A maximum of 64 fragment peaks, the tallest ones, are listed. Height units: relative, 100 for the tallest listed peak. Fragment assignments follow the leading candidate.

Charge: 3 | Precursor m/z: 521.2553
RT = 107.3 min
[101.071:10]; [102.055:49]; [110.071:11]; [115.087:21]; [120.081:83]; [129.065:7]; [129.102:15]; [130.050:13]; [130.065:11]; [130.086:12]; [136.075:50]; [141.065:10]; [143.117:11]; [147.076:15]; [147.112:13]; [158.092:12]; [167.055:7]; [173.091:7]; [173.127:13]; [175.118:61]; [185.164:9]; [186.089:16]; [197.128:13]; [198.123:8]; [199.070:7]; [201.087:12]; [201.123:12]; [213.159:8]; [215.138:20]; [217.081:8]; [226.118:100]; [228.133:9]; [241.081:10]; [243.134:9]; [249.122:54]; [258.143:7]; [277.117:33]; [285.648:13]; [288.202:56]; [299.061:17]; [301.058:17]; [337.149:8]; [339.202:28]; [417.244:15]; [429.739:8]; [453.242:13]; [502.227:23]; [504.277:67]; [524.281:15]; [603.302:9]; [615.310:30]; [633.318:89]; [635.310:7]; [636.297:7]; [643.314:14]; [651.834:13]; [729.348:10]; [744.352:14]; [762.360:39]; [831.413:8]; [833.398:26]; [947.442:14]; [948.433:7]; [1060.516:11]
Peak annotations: 226.118 int(PQ), 633.318 y5, 120.081 imm F, 504.277 y4, 175.118 y1, 288.202 y2, 249.122 a2, 102.055 imm E, 762.360 y6, 277.117 b2, 615.310 b5, 339.202 int(PQI), 833.398 y7, 502.227 b4, 215.138 int(EI-CO), 186.089 int(NA), 417.244 y3, 524.281 int(PQINA), 947.442 y8, 643.314 y11++, 744.352 y6-H2O, 453.242 int(PQIN), 201.087 int(AE), 158.092 y1-NH3, 1060.516 y9, 101.071 imm Q, 729.348 b6, 243.134 int(EI), 228.133 int(IN), 217.081 int(ES), 198.123 int(PQ-CO), 173.091 int(AE-CO), 199.070 int(ES-H2O)
Hits:
1. FEPQINAEESEIR, 99%
Monoisotopic mass: 1560.7420 Da
Mass error: +1.3 ppm
Bond coverage: 10 of 12
Precursor neutral mass: 1560.744 Da

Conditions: Origin (species): Homo sapiens. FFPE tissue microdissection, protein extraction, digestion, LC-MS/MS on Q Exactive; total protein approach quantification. Sample conditions: material: colorectal tissue, microdissected cells (FFPE); clinical group: cancer. Digestion: trypsin. Fragmentation = HCD.